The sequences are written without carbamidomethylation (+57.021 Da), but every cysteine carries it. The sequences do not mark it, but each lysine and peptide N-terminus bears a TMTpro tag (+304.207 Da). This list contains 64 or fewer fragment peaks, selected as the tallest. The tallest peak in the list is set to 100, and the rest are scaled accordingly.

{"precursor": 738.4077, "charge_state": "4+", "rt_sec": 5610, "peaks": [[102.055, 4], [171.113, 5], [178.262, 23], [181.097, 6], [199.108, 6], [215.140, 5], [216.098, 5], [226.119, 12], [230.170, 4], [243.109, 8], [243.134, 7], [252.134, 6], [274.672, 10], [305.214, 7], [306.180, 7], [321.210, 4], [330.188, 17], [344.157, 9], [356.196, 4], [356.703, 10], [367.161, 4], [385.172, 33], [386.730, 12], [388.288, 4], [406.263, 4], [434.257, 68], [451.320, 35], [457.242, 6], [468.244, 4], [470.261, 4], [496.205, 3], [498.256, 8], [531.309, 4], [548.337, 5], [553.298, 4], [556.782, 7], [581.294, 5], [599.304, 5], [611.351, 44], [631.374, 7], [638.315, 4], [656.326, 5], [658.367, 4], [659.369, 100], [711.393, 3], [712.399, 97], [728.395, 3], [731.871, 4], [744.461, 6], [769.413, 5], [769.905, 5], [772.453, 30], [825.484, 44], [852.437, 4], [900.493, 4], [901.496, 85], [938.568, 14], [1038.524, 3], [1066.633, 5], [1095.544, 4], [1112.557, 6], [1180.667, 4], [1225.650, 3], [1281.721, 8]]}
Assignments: y(1) at 451.320, y(2) at 611.351, y(2) 2+ at 306.180, y(3) at 712.399, y(3) 2+ at 356.703, y(4) at 825.484, y(5) at 938.568, y(6) at 1066.633, y(7) at 1180.667, y(8) at 1281.721, b(1) at 434.257, b(2) at 531.309, b(3) at 659.369, b(4) at 772.453, b(5) at 901.496, a(1) at 406.263, a(3) at 631.374, a(4) at 744.461, int(GI) at 171.113, int(PT-H2O) at 181.097, int(PT) at 199.108, int(LT) at 215.140, int(TN) at 216.098, int(PQ) at 226.119, int(NQ) at 243.109, int(IE) at 243.134, int(TNQ) at 344.157, int(NQL) at 356.196, int(PTAD) at 385.172, int(ITNQ) at 457.242, int(PQIE) at 468.244, int(PTADL) at 498.256, int(PTADLT) at 599.304, immonium E at 102.055, tag ion at 305.214
Best match: EPQIEPTADLTGITNQLITCK
Confidence: 0.99
Runners-up: none close
Chemical formula: C116[13C]14H218N28[15N]4O42S
Theoretical neutral mass: 2949.5978 Da
Precursor error: +1.3 ppm
Share of listed intensity explained: 81%
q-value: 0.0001
Protein match: Titin (Ttn, A2ASS6)
Organism: Mus musculus
Neutral mass: 2949.602 Da

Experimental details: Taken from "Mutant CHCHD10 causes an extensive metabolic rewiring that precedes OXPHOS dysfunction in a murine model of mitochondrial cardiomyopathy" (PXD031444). Origin (species): Mus musculus. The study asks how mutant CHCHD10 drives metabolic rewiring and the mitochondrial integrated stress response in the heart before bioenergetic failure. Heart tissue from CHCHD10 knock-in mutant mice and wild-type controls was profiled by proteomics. Sample conditions: material: heart. Protein cleavage by trypsin. Spectra were acquired by HCD fragmentation; the instrument was Orbitrap Fusion Lumos.